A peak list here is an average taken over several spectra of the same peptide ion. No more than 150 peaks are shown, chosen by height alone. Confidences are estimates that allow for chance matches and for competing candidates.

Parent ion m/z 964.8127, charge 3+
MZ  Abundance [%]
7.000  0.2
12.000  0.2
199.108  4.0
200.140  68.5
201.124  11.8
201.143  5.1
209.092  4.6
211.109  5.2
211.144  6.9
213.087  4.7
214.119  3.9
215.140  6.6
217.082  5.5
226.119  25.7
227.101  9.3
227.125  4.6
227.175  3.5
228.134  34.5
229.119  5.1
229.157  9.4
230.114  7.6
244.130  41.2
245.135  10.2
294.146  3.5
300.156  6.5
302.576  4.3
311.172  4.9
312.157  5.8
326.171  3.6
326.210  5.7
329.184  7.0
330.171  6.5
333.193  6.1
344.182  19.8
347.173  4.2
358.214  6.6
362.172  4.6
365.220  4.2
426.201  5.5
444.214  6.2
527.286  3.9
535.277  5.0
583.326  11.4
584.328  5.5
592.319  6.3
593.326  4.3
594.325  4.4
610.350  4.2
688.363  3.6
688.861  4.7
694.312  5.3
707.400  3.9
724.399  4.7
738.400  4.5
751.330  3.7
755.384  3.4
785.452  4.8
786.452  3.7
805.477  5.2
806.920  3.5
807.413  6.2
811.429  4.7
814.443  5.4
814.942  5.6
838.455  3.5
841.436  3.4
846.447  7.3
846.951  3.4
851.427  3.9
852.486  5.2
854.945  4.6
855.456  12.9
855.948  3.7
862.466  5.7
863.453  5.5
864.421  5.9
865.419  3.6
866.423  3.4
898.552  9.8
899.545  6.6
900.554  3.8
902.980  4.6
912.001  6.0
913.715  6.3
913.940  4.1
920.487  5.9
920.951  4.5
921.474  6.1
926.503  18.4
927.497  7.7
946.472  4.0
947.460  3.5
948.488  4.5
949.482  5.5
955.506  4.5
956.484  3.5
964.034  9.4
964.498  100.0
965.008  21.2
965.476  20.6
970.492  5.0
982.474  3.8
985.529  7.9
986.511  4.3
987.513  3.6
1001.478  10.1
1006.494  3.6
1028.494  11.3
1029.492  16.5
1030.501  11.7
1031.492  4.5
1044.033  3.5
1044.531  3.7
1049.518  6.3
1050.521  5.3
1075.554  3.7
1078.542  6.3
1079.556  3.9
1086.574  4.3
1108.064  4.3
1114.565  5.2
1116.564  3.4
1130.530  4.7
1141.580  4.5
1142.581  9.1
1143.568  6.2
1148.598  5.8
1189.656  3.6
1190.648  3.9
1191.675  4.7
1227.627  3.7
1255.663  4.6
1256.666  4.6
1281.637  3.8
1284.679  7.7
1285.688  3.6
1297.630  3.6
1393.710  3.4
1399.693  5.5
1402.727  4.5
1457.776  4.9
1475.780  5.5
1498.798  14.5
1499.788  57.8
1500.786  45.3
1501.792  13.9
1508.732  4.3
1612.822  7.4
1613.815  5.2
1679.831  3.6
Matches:
- (+71.04)-NLTDYGAFVDLGGVDGLLHITDMAWK | very likely, 90%
Calculated mass: 2891.4164 Da; Cleavages seen: 17 of 25; From protein: Small ribosomal subunit protein bS1 (rpsA, P0AG67); Location: 201-226; Residues whose order the peaks leave open: N1-L2, T3-Y5, G6-A7, T21-D22, M23-A24, W25-K26
Identified fragments: 333.193 = y2; 535.277 = y4; 751.330 = y6; 864.421 = y7; 1001.478 = y8; 1114.565 = y9; 1227.627 = y10; 1284.679 = y11; 1399.693 = y12; 1498.798 = y13; 1612.822 = y15; 806.920 = y15++; 863.453 = y16++; 920.951 = y17++; 970.492 = y18++; 1044.033 = y19++; 1108.064 = y21++; 1297.630 = y24++; 865.419 = y24+++; 846.447 = y7-H2O; 854.945 = y16-NH3++; 1006.494 = b19-NH3++; 807.413 = y15++ isotope; 1044.531 = y19++ isotope; 1285.688 = y11 isotope; 1613.815 = y15 isotope

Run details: The sample was prepared from Escherichia coli. Note that fragmentation was by HCD.